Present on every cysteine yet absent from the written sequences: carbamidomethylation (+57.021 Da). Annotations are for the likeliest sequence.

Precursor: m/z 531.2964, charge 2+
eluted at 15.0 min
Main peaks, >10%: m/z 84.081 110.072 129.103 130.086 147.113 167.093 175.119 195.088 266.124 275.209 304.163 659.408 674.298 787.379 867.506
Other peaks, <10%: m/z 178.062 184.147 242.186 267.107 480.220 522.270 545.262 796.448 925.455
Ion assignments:
147.113  y1
275.209  y2
659.408  y6
867.506  y8
195.088  b2
266.124  b3
545.262  b6
674.298  b7
787.379  b8
129.103  y1-H2O
130.086  y1-NH3
167.093  a2
242.186  internal IK
84.081  Imm-K-NH3
110.072  Imm-H
Proposed sequence: GHAHAAEIKK, probability 0.99
Chemical formula: C46H76N16O13
Monoisotopic mass: 1060.5778 Da
Share of listed intensity explained: 76%
Organism: Mus musculus
Precursor neutral mass: 1060.578 Da
Order taken from the database: G1-H2

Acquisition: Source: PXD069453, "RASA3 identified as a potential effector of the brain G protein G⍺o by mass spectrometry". Species: Mus musculus. Recorded for this sample: material: whole brain lysate immunoprecipitate; treatment: control IgG IP; extract: gel plug in-gel tryptic digest. The protease used was trypsin. Instrument for these spectra: Q Exactive Plus.